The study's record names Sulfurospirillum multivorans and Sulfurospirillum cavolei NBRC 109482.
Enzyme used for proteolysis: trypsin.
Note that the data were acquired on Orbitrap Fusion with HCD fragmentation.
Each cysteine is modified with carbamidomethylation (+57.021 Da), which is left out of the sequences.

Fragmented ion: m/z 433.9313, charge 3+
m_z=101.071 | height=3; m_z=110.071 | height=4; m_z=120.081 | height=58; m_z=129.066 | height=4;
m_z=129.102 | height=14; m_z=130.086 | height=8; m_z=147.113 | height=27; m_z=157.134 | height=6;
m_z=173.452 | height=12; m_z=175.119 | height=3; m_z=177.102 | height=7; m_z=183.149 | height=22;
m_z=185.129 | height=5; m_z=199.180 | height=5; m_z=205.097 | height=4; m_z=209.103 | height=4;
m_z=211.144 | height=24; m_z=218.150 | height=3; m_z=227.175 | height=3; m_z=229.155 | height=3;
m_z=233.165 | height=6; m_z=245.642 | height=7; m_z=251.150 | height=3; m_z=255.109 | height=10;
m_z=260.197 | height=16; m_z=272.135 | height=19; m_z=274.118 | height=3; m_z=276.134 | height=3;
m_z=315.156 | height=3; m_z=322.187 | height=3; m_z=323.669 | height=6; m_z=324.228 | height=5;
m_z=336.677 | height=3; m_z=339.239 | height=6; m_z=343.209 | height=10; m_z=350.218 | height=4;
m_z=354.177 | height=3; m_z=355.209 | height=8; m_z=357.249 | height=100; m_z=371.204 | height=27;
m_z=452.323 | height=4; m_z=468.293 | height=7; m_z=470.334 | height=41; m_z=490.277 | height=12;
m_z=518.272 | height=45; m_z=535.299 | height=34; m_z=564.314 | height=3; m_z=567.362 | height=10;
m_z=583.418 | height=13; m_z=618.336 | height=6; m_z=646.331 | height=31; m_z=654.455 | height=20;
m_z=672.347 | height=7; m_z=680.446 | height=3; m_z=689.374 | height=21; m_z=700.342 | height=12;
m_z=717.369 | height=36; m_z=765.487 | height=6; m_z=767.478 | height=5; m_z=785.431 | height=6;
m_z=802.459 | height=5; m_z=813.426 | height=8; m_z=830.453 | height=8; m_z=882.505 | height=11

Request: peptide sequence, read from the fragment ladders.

From precursor m/z 433.9313 and charge 3+, the neutral mass comes to 1298.772 Da.

With water plus a proton (19.018) as the starting point, the y ladder from the C-terminus reads:
y1 147.113: +128.095 = K
y2 260.197: +113.084 = L/I
y3 357.249: +97.052 = P
y4 470.334: +113.085 = L/I
y5 583.418: +113.084 = L/I
y6 654.455: +71.037 = A
From the last y ion to the whole peptide (MH+): 645.32 = an unread stretch

b ladder (N-terminus first), start = proton (1.007):
b2 272.135: +271.128 = possibly D + R
b3 371.204: +99.069 = V
b4 518.272: +147.068 = F
b5 646.331: +128.059 = Q
b6 717.369: +71.038 = A
b7 830.453: +113.084 = L/I

Partial sequence: [gap 271.128]VFQALLPLK. Any L could be I.

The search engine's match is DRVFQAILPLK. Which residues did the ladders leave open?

271.128: DR, 271.128 by calculation
The whole peptide comes to 1298.771 Da, against 1298.772 measured.

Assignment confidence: almost certain
Explained peaks: imm. Q 101.071, imm. F 120.081, y1-H2O 129.102, y1-NH3 130.086, y1 147.113, internal AI-CO 157.134, b3-H2O^2 177.102, internal LP-CO 183.149, internal AI 185.129, internal IL-CO 199.180, internal LP 211.144, internal IL 227.175, b2-NH3 255.109, y2 260.197, b2 272.135, internal FQ 276.134, b5-NH3^2 315.156, b5^2 323.669, internal ILP 324.228, y3-H2O 339.239, a3 343.209, b3-NH3 354.177, y3 357.249, b3 371.204, y4-H2O 452.323, y4 470.334, a4 490.277, b4 518.272, y5 583.418, a5 618.336, b5 646.331, y6 654.455, a6 689.374, b6-NH3 700.342, b6 717.369, y7-NH3 765.487, a7 802.459, b7-NH3 813.426, b7 830.453